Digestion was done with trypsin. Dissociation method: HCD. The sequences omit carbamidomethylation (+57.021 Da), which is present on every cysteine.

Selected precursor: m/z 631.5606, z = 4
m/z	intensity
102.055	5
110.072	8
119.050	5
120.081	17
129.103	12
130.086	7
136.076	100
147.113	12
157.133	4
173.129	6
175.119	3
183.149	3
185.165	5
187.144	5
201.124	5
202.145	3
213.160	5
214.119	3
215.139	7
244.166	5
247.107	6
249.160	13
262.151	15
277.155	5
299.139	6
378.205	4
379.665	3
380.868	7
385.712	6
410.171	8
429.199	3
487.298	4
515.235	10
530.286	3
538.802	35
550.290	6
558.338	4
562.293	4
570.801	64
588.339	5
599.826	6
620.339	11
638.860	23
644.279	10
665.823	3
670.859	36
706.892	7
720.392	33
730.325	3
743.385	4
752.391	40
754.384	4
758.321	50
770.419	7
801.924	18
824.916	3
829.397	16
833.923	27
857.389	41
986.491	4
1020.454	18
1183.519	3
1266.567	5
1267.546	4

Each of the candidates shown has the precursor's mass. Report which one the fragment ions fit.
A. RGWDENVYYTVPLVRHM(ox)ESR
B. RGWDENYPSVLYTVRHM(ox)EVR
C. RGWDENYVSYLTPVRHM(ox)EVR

A, which is RGWDENVYYTVPLVRHM(ox)ESR. Tally of matched b and y ions: 16 for A, 6 for B and 10 for C.

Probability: 99%
Fragment annotation: y1 = 175.119, y2 = 262.151, y9++ = 570.801, y9+++ = 380.868, y10++ = 620.339, y11++ = 670.859, y12++ = 752.391, y13++ = 833.923, b4 = 515.235, b5 = 644.279, b6 = 758.321, b6++ = 379.665, b7 = 857.389, b7++ = 429.199, b8 = 1020.454, b9 = 1183.519, y9-CH4SO++ = 538.802, y9-NH3++ = 562.293, y10-CH4SO++ = 588.339, y11-CH4SO++ = 638.860, y12-CH4SO++ = 720.392, y12-H2O++ = 743.385, y13-CH4SO++ = 801.924, y13-H2O++ = 824.916, b10-NH3 = 1267.546, a6 = 730.325, a7 = 829.397, internal-TV-CO = 173.129, internal-LV-CO = 185.165, internal-TV = 201.124, internal-LV = 213.160, internal-NV = 214.119, Imm-E = 102.055, Imm-H = 110.072, Imm-Y = 136.076